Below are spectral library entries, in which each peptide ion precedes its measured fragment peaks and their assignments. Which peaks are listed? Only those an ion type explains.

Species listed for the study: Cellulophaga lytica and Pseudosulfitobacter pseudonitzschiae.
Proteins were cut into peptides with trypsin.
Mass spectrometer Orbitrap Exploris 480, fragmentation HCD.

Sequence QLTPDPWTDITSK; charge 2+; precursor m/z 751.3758
129.102	22	y1-H2O
147.113	6	y1
185.091	6	internal PD-CO
213.087	22	internal PD
214.155	35	a2
224.140	11	b2-H2O
225.123	11	b2-NH3
234.145	9	y2
242.150	41	b2
314.135	7	internal TPD
325.187	18	b3-H2O
326.171	21	b3-NH3
335.193	12	y3
343.198	32	b3
448.277	9	y4
474.245	34	y8(2+)
500.213	7	internal DPWT
537.267	14	b5-H2O
563.306	8	y5
580.286	26	y10(2+)
621.800	6	y11-H2O(2+)
630.809	20	y11(2+)
664.351	15	y6
712.294	7	internal PDPWTD
742.378	40	prec-H2O(2+)
850.432	7	y7
929.481	6	y8-H2O
947.484	100	y8
1062.508	13	y9
1159.564	100	y10
1260.612	36	y11
Probability correct: 90%

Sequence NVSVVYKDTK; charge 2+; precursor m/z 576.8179
129.102	31	y1-H2O
130.086	6	y1-NH3
136.076	37	imm Y
147.113	14	y1
186.124	100	a2
214.119	37	b2
248.161	24	y2
283.140	14	b3-H2O
286.176	7	internal VSV
292.168	8	internal YK
301.150	7	b3
363.188	9	y3
382.210	9	b4-H2O
470.262	9	y8(2+)
491.286	9	y4
654.345	23	y5
753.414	30	y6
852.484	17	y7
905.472	11	b8
939.515	79	y8
Probability correct: 99%

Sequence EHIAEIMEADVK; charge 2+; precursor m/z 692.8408
102.055	5	a1
104.053	5	imm M
110.071	10	imm H
129.102	47	y1-H2O
130.086	11	y1-NH3
147.113	25	y1
223.155	5	internal HI-CO
239.114	8	a2
246.181	33	y2
249.098	66	b2-H2O
251.150	5	internal HI
267.109	100	b2
314.169	5	internal IAE
361.209	8	y3
362.182	19	b3-H2O
380.193	53	b3
432.246	15	y4
433.219	10	b4-H2O
447.154	7	internal MEAD
451.230	11	b4
561.290	10	y5
562.263	18	b5-H2O
580.272	17	b5
628.323	17	y11(2+)
675.342	12	b6-H2O
683.834	25	prec-H2O(2+)
805.414	21	y7
824.396	6	b7
934.456	32	y8
953.441	5	b8
1005.493	90	y9
1118.576	63	y10
1121.494	7	b10-H2O
1139.505	14	b10
Probability correct: 90%